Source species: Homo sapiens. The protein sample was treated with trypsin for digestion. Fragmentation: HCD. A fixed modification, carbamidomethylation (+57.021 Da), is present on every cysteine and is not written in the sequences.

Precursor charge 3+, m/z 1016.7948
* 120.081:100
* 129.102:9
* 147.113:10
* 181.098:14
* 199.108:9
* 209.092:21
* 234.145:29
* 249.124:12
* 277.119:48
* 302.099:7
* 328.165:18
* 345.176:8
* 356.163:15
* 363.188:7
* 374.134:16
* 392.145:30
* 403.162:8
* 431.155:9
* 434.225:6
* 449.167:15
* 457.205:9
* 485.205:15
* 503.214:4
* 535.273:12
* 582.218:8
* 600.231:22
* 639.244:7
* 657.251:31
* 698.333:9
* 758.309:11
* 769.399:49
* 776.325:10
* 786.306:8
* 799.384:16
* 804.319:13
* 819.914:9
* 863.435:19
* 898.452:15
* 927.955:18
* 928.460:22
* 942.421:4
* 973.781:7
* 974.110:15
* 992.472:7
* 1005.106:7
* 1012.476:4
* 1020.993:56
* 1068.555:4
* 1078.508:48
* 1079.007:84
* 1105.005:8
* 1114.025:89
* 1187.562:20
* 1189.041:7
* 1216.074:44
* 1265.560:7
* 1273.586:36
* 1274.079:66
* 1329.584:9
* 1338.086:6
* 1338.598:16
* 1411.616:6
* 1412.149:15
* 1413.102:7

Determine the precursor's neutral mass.
Take the m/z, subtract 1.00728, multiply what remains by 3, and you get 3047.363 Da.

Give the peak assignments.
147.113 -> y_1, 234.145 -> y_2, 363.188 -> y_3, 434.225 -> y_4, 535.273 -> y_5, 698.333 -> y_6, 799.384 -> y_7, 898.452 -> y_8, 1068.555 -> y_10, 769.399 -> y_14^2, 819.914 -> y_15^2, 863.435 -> y_16^2, 927.955 -> y_17^2, 992.472 -> y_18^2, 1020.993 -> y_19^2, 1078.508 -> y_20^2, 1114.025 -> y_21^2, 1187.562 -> y_22^2, 1216.074 -> y_23^2, 1273.586 -> y_24^2, 1338.086 -> y_25^2, 1411.616 -> y_26^2, 973.781 -> y_27^3, 503.214 -> b_4, 129.102 -> y_1-H2O, 345.176 -> y_3-H2O, 1012.476 -> y_19-NH3^2, 1105.005 -> y_21-H2O^2, 1329.584 -> y_25-NH3^2, 209.092 -> b_2-H2O, 356.163 -> b_3-H2O, 485.205 -> b_4-H2O, 600.231 -> b_5-H2O, 657.251 -> b_6-H2O, 804.319 -> b_7-H2O, 199.108 -> a_2, 249.124 -> int(FE-CO), 277.119 -> int(FE), 302.099 -> int(EDG), 374.134 -> int(FED-H2O), 392.145 -> int(FED), 449.167 -> int(FEDG), 120.081 -> immonium F, 928.460 -> y_17^2 iso1, 974.110 -> y_27^3 iso1, 1079.007 -> y_20^2 iso1, 1274.079 -> y_24^2 iso1, 1338.598 -> y_25^2 iso1

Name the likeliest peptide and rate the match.
EPFEDGFAN(deam)GEESTPTRDAVVTYTAESK
Match probability: 99%